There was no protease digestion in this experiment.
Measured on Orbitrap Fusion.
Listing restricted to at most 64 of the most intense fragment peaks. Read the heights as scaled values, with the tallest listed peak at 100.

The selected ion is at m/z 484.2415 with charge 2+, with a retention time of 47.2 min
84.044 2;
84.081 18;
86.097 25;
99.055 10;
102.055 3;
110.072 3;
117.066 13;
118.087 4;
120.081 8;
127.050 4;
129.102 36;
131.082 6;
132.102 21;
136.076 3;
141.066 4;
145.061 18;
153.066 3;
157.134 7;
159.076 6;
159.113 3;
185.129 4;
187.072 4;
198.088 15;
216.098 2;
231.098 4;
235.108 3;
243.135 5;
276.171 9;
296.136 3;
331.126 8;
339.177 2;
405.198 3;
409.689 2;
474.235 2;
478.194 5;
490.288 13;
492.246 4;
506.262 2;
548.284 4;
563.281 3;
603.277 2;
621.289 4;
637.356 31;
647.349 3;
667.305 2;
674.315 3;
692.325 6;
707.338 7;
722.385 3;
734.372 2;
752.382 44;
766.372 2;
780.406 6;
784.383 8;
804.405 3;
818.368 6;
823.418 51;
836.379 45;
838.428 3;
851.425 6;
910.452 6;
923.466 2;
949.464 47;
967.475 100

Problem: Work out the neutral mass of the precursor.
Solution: The calculation (m/z − 1.00728) × 2 returns 966.468 Da.

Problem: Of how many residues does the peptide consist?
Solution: 9 residues in total.

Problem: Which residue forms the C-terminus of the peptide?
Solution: Leucine or isoleucine [L/I].

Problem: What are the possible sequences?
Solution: GSADFKTEL (0.99)

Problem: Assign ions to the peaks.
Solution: 84.04 Imm-E-H2O, 84.08 Imm-K-NH3, 86.10 Imm-L/I, 102.06 Imm-E, 117.07 a2, 120.08 Imm-F, 127.05 b2-H2O, 131.08 int(SA-CO), 132.10 y1, 141.07 int(SA-H2O), 145.06 b2, 159.08 int(SA), 187.07 int(AD), 198.09 b3-H2O, 216.10 b3, 231.10 int(TE), 243.14 y2-H2O, 276.17 int(FK), 331.13 b4, 409.69 b8-H2O²⁺, 478.19 b5, 490.29 y4, 492.25 int(DFKT), 506.26 int(FKTE), 637.36 y5, 707.34 b7, 734.37 y6-H2O, 752.38 y6, 818.37 b8-H2O, 823.42 y7, 836.38 b8, 910.45 y8, 967.48 precursor

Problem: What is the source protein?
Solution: Eukaryotic peptide chain release factor subunit 1 (ETF1, P62495), residues 228 to 236.

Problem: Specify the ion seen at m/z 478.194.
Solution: The annotation at m/z 478.194 is b5, which stands for the first 5 residues (GSADF), charge 1+.

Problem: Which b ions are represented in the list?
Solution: b2, b3, b4, b5, b7 and b8.

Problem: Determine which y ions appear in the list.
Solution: y1, y4, y5, y6, y7 and y8.